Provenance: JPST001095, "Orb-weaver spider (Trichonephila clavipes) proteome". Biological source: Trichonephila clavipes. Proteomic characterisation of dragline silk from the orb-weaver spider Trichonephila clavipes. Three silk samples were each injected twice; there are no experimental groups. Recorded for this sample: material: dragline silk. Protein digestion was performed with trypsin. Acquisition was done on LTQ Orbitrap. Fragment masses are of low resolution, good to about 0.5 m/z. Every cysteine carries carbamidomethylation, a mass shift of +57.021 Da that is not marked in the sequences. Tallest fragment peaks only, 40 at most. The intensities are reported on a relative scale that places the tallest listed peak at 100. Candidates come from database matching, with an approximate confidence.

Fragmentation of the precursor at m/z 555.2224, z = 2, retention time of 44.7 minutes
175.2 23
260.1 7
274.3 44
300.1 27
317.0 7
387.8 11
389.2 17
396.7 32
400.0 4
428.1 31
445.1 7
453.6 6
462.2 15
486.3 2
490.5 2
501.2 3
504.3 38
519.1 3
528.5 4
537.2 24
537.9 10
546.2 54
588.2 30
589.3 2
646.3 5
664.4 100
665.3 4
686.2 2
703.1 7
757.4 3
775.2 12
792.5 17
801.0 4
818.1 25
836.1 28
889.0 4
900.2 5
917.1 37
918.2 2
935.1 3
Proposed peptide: EGMQCDDVR
Confidence in the match: secure, 99%
Modified residues: only the fixed ones | Chemical formula: C41H68N14O18S2 | Theoretical neutral mass: 1108.4277 Da | Share of listed intensity explained: 63% | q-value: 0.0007 | From protein: Spider silk-constituting element SpiCE-NMa1 (SpiCE-NMa1, A0A8X6WFD3) | Residues: 35-43 | Precursor neutral mass: 1108.430 Da | Order not fixed by the main ion series: E1-G2
Identified fragments: 175.2: y1, 274.3: y2, 389.2: y3, 504.3: y4, 664.4: y5, 792.5: y6, 396.7: y6++, 462.2: y7++, 486.3: y4-H2O, 646.3: y5-H2O, 387.8: y6-H2O++, 300.1: b3-H2O, 588.2: b5-H2O, 546.2: precursor-H2O++, 665.3: y5 M+1